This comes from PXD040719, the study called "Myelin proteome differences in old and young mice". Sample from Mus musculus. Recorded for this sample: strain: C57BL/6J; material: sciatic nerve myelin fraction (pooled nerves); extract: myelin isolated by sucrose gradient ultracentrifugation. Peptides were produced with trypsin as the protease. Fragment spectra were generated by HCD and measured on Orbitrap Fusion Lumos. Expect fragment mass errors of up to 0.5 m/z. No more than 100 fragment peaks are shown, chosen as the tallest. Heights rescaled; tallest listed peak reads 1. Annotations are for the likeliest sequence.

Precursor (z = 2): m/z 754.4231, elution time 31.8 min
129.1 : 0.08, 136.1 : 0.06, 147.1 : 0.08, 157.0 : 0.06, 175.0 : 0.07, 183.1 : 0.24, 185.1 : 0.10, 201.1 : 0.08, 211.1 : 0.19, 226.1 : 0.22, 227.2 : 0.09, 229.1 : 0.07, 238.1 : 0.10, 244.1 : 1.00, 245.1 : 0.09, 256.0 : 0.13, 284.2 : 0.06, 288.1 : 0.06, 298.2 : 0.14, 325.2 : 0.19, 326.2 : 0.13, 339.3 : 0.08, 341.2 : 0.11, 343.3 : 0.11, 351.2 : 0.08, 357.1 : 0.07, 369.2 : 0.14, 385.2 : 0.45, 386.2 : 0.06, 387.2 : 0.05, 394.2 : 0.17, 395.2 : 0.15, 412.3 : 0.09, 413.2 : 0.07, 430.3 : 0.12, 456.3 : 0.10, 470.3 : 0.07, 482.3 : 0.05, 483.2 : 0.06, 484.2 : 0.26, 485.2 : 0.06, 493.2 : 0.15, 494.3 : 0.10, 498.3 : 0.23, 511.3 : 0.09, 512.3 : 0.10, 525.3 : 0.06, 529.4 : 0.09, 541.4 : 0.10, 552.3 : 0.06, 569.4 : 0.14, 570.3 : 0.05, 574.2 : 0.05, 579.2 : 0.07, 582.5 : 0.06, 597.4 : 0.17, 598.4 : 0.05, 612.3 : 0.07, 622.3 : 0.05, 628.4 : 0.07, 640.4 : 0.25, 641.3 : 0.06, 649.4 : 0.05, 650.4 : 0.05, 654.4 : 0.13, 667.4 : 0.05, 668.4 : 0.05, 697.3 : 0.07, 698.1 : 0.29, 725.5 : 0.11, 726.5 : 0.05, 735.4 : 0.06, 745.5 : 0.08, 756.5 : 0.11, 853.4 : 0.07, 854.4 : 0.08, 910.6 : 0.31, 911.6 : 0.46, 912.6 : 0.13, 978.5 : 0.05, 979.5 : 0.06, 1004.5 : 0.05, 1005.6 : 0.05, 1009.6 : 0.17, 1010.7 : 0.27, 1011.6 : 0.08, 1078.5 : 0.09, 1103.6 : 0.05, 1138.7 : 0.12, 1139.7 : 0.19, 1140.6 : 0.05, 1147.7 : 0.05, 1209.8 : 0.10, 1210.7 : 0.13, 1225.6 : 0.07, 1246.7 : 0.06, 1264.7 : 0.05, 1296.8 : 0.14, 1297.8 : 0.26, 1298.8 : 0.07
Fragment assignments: {"244.1": "y2", "911.6": "y9", "698.1": "y14²⁺", "1010.7": "y10", "1297.8": "y13", "640.4": "y6-H2O or y13-H2O²⁺", "183.1": "a2", "498.3": "b5", "226.1": "y2-H2O", "325.2": "y3-H2O", "211.1": "b2", "1139.7": "y11", "597.4": "b6", "369.2": "b4", "298.2": "b3", "569.4": "a6", "912.6": "y9 M+1", "654.4": "b7", "1210.7": "y12", "430.3": "y4", "343.3": "y3", "341.2": "a4", "725.5": "a8", "456.3": "y9²⁺", "512.3": "y5-NH3", "511.3": "y5-H2O", "412.3": "y4-H2O", "529.4": "y5", "1078.5": "b11", "129.1": "y1-H2O", "854.4": "y8", "745.5": "prec-H2O²⁺", "351.2": "b4-H2O", "1011.6": "y10 M+1", "147.1": "y1", "1298.8": "y13 M+1", "470.3": "a5", "979.5": "b10", "1246.7": "b13-H2O", "735.4": "b8-H2O", "1147.7": "b12-H2O", "649.4": "y13²⁺", "598.4": "b6 M+1", "1140.6": "y11 M+1", "1264.7": "b13"}
Possible peptides:
- LPSAEVGVPQ(deam)VSVPK (probable, 95%)
Theoretical neutral mass: 1506.8294 Da
Precursor mass error: +1.5 ppm
Share of listed intensity explained: 57%
Bonds covered: 12 of 14
Neutral mass: 1506.832 Da